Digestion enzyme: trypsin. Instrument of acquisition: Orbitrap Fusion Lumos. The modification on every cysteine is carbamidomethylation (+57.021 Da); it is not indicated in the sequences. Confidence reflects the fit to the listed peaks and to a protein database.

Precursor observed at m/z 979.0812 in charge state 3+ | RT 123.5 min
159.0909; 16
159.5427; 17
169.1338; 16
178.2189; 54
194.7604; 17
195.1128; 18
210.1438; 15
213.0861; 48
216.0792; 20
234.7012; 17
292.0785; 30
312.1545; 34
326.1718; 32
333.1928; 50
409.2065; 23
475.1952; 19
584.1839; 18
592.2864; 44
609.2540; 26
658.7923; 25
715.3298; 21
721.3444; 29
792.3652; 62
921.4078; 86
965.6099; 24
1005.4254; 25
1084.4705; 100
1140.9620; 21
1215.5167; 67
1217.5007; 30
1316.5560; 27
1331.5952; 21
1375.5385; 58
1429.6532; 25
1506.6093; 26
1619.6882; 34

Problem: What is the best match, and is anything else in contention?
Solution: VPDITECKEEDIMCMYEAEMQWK
Certainty: almost certain
Other candidates: nothing close

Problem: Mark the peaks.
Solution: immonium W 159.0909 | a2 169.1338 | int(PD) 213.0861 | int(MC) 292.0785 | b3 312.1545 | int(PDI) 326.1718 | y2 333.1928 | int(CMYE) 584.1839 | y4 592.2864 | b11(2+) 658.7923 | b12(2+) 715.3298 | y5 721.3444 | y6 792.3652 | y7 921.4078 | y8 1084.4705 | y17(2+) 1140.9620 | y9 1215.5167 | b11 1316.5560 | y10 1375.5385 | b12 1429.6532 | y11 1506.6093 | y12 1619.6882

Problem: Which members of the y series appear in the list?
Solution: y2, y4, y5, y6, y7, y8, y9, y10, y11, y12 and y17.